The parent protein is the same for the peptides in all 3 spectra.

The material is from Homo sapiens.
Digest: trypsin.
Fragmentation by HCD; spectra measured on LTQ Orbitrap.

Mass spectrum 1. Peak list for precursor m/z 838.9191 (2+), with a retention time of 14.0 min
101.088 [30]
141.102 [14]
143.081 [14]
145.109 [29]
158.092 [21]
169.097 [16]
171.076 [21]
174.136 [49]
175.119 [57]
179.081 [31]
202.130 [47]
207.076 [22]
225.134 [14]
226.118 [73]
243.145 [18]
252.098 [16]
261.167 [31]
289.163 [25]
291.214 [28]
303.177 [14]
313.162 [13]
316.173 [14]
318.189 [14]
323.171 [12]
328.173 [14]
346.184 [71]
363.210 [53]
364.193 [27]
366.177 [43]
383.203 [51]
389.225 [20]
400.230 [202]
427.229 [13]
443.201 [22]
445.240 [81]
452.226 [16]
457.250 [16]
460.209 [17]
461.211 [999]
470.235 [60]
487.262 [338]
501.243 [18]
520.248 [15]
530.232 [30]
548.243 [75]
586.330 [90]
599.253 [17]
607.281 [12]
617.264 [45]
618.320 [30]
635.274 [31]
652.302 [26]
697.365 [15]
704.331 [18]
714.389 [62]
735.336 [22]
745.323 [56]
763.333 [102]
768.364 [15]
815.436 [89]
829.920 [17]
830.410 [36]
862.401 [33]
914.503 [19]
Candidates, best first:
* [iTRAQ4plex]-GSGDSSQVTQVSPQR, 0.99
Ion assignments:
145.11  tag ion
158.09  y1-NH3+
174.14  a1+
175.12  y1+
202.13  b1+
226.12  int. PQ
261.17  a2+
289.16  b2+
303.18  y2+
318.19  a3+
328.17  b3-H2O+
346.18  b3+
383.20  y3-NH3+
400.23  y3+
443.20  b4-H2O+
461.21  b4+
470.24  y4-NH3+
487.26  y4+
520.25  a5+
530.23  b5-H2O+
548.24  b5+
586.33  y5+
607.28  a6+
617.26  b6-H2O+
635.27  b6+
697.37  y6-NH3+
714.39  y6+
735.34  a7+
745.32  b7-H2O+
763.33  b7+
815.44  y7+
829.92  prec-H2O++
830.41  prec-NH3++
862.40  b8+
914.50  y8+

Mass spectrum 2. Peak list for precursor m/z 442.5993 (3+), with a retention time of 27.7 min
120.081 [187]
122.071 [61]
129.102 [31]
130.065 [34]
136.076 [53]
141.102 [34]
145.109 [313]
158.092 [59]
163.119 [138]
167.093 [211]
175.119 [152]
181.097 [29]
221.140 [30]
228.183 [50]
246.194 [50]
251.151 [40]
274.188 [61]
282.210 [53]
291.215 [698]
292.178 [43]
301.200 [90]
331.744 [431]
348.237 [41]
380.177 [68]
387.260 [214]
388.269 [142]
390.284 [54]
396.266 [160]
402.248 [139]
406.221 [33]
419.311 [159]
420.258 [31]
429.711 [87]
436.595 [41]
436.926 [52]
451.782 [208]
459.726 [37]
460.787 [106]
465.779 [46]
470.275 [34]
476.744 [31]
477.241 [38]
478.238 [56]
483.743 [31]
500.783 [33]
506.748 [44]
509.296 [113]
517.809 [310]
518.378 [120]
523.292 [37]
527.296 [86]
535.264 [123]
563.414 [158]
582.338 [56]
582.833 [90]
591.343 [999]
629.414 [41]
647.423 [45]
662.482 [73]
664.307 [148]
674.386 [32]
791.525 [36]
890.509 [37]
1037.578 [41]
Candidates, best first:
* [iTRAQ4plex]-FNEEVK[iTRAQ4plex]K[iTRAQ4plex], 0.99
Ion assignments:
120.08  immonium F
145.11  tag ion
274.19  y1-NH3+
282.21  y2++
291.22  y1+
292.18  b1+
331.74  y3++
387.26  y4-H2O++
396.27  y4++
406.22  b2+
436.60  prec-H2O+++
436.93  prec-NH3+++
451.78  y5-H2O++
460.79  y5++
509.30  y6-NH3++
517.81  y6++
535.26  b3+
563.41  y2+
662.48  y3+
664.31  b4+
791.53  y4+

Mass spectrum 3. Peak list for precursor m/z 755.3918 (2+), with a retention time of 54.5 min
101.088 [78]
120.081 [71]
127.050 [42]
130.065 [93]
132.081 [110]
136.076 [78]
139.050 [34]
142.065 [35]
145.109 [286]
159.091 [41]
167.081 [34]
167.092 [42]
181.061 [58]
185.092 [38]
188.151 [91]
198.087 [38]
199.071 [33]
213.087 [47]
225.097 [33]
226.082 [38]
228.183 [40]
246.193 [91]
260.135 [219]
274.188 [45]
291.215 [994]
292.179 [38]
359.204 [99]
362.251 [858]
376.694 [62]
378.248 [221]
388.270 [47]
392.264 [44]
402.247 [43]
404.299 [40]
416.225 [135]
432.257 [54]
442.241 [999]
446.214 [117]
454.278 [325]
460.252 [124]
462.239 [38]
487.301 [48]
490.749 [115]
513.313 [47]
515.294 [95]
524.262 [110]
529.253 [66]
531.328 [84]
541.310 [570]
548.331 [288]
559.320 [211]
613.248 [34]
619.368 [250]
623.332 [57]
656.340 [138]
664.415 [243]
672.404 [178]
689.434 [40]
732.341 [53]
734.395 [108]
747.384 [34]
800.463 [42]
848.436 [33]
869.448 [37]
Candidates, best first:
* [iTRAQ4plex]-WDTANNPLYK[iTRAQ4plex], 0.90
Ion assignments:
136.08  immonium Y
145.11  tag ion
159.09  immonium W
274.19  y1-NH3+
291.22  y1+
446.21  b2+
454.28  y2+
529.25  b3-H2O+
664.42  y4+
732.34  b5+

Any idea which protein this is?
Integrin beta-3 (ITGB3, P05106).

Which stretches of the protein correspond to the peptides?
GSGDSSQVTQVSPQR (99-113), FNEEVKK (229-235), WDTANNPLYK (765-774).

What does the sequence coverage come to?
4% of the sequence (32 out of 788 residues).